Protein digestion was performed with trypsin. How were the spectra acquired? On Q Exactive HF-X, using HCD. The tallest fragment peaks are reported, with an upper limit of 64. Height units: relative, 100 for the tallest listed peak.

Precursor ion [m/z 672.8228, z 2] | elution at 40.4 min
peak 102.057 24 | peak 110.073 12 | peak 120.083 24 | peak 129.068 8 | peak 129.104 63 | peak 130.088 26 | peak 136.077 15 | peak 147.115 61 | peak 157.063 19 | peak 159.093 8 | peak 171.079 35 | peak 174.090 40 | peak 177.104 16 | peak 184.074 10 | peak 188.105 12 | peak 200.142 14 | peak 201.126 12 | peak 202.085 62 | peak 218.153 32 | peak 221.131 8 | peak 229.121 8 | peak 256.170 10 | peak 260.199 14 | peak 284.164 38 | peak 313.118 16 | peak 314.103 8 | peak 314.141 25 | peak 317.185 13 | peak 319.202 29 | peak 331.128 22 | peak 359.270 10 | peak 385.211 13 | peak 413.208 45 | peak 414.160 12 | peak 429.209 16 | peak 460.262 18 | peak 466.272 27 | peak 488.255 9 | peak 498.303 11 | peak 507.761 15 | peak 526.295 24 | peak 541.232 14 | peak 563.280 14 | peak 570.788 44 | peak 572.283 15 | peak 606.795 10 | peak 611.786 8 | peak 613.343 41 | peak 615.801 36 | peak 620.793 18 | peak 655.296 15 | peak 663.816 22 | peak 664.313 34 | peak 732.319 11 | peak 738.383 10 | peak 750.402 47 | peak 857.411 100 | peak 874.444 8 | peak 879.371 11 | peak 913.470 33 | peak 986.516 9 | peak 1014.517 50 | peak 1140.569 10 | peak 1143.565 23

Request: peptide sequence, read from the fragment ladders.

The uncharged mass of the precursor at m/z 672.8228 (2+) is 1343.631 Da.

y ions, from the C-terminus, starting at water plus a proton (19.018):
y1 147.115: +128.097 = K
y2 218.153: +71.038 = A
y3 319.202: +101.049 = T
y4 466.272: +147.070 = F
y5 613.343: +147.071 = F
y6 750.402: +137.059 = H
y7 913.470: +163.068 = Y
y8 1014.517: +101.047 = T
y9 1143.565: +129.048 = E
From the end of the y ladder to the whole peptide (MH+): 201.07 = perhaps N + S (order unknown)

b series (read from the N-terminus; start 1.007, a proton):
b2 202.085: +201.078 = perhaps N + S (order unknown)
b3 331.128: +129.043 = E
b? 879.371: +548.243 = an unresolved gap

That gives [201.078]ETYHFFTAK; these steps do not settle the rest.

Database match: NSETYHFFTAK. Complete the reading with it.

NS accounts for the 201.078 gap (calc. 201.075).
The peptide's calculated mass is 1343.615 Da.

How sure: very high, 99%
Fragment matches:
ion	m/z
imm E	102.057
imm H	110.073
imm F	120.083
y(1)-H2O	129.104
y(1)-NH3	130.088
imm Y	136.077
y(1)	147.115
a(2)	174.090
b(2)-H2O	184.074
y(2)-H2O	200.142
y(2)-NH3	201.126
b(2)	202.085
y(2)	218.153
b(3)-H2O	313.118
b(3)-NH3	314.103
y(3)	319.202
b(3)	331.128
y(4)	466.272
y(8)++	507.761
y(9)-H2O++	563.280
y(9)++	572.283
y(10)-H2O++	606.795
y(5)	613.343
y(10)++	615.801
prec-H2O++	663.816
prec-NH3++	664.313
y(6)	750.402
b(7)	879.371
y(7)	913.470
y(8)	1014.517
y(9)	1143.565